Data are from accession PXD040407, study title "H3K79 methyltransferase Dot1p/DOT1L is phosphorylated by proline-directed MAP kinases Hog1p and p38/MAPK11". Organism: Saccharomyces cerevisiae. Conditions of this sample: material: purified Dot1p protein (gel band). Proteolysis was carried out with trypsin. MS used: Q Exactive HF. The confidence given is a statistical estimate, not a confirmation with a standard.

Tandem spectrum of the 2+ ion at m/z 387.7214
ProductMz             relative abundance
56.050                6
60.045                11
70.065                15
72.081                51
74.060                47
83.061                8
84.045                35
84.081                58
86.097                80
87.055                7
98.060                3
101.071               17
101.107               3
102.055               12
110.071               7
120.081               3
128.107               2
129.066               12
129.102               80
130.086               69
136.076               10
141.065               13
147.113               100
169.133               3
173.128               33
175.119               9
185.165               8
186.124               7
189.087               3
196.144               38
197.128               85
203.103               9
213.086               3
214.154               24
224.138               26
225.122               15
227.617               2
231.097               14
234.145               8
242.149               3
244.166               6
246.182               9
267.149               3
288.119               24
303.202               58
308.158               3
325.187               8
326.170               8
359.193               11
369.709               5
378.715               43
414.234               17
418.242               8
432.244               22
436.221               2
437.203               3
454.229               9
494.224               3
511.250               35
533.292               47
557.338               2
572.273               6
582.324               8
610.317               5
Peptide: QLTEGVK, 98%
Modifications: none; Error: -0.1 ppm; Bond coverage: 5 of 6; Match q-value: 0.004; Protein match: Serine/threonine-protein kinase HRK1 (HRK1, Q08732)
Fragment assignments: imm V = 72.081, imm T = 74.060, imm E-18 = 84.045, imm K-17 = 84.081, imm L/I = 86.097, a1 = 101.071, imm K = 101.107, imm E = 102.055, y1-18 = 129.102, y1-17 = 130.086, y1 = 147.113, internal TE-28 = 203.103, internal TE-18 = 213.086, a2 = 214.154, b2-18 = 224.138, b2-17 = 225.122, internal TE = 231.097, b2 = 242.149, y2 = 246.182, y5^2+ = 267.149, internal TEG = 288.119, y3 = 303.202, b3-18 = 325.187, b3-17 = 326.170, precursor-18^2+ = 378.715, y4-18 = 414.234, y4 = 432.244, b4-18 = 454.229, b5-18 = 511.250, y5 = 533.292, b6-18 = 610.317